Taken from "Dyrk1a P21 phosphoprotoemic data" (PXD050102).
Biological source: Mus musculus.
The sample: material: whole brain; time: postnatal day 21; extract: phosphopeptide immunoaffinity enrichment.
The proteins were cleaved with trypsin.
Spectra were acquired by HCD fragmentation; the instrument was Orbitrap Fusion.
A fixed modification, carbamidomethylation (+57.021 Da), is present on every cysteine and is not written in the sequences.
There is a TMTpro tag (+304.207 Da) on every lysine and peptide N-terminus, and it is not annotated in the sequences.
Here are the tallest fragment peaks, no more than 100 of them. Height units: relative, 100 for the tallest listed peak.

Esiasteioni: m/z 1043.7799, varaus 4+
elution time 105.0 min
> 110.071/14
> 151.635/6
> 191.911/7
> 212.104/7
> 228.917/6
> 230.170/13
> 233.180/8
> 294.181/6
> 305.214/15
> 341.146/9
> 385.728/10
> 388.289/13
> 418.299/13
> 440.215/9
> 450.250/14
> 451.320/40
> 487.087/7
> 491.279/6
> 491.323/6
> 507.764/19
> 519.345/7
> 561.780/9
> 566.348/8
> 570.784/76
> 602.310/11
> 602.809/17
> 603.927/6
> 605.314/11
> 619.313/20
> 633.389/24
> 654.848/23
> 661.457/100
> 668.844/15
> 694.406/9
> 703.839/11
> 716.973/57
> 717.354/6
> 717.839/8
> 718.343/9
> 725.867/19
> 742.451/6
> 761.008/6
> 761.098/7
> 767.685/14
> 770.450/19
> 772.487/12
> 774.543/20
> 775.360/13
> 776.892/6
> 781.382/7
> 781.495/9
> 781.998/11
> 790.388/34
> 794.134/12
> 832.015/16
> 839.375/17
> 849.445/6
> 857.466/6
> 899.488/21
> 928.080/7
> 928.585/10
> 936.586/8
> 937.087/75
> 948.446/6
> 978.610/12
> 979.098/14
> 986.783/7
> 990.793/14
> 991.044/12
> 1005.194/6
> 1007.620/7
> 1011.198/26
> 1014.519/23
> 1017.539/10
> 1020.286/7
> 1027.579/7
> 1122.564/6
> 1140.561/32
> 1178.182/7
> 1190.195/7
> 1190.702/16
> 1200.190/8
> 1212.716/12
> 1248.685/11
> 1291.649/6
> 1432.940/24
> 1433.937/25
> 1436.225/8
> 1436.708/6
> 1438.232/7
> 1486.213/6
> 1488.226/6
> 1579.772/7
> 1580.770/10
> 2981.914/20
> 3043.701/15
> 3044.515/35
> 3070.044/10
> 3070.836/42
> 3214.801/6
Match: ITNHEDGS(+79.97)PVNEPNETT(+79.97)PLTEPEKLPLK
Posterior probability: 95%
Modifications: phosphorylation on S8 and phosphorylation on T17; Calculated monoisotopic mass: 4171.0949 Da; Mass error: -1.1 ppm; Cleavages seen: 16 of 27; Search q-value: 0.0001; Protein match: Neural cell adhesion molecule 2 (Ncam2, O35136); Location: 779-806
Marked peaks: 451.320 -> y1, 661.457 -> y3, 774.543 -> y4, 603.927 -> y5++, 1432.940 -> y7, 716.973 -> y7++, 781.495 -> y8++, 832.015 -> y9++, 937.087 -> y11++, 418.299 -> b1, 519.345 -> b2, 633.389 -> b3, 770.450 -> b4, 385.728 -> b4++, 899.488 -> b5, 450.250 -> b5++, 1014.519 -> b6, 507.764 -> b6++, 717.839 -> b10++, 839.375 -> b12++, 772.487 -> y8-H2O++, 928.080 -> y11-H2O++, 978.610 -> y12-H3PO4++, 1140.561 -> b8-H3PO4, 570.784 -> b8-H3PO4++, 619.313 -> b9-H3PO4++, 668.844 -> b10-H3PO4++, 725.867 -> b11-H3PO4++, 790.388 -> b12-H3PO4++, 742.451 -> a4, 212.104 -> int. PN, 341.146 -> int. NEP, 440.215 -> int. PVNE, 110.071 -> Imm-H, 305.214 -> intact tag, 718.343 -> b10++ 13C, 781.998 -> y8++ 13C, 928.585 -> y11-H2O++ 13C, 1433.937 -> y7 13C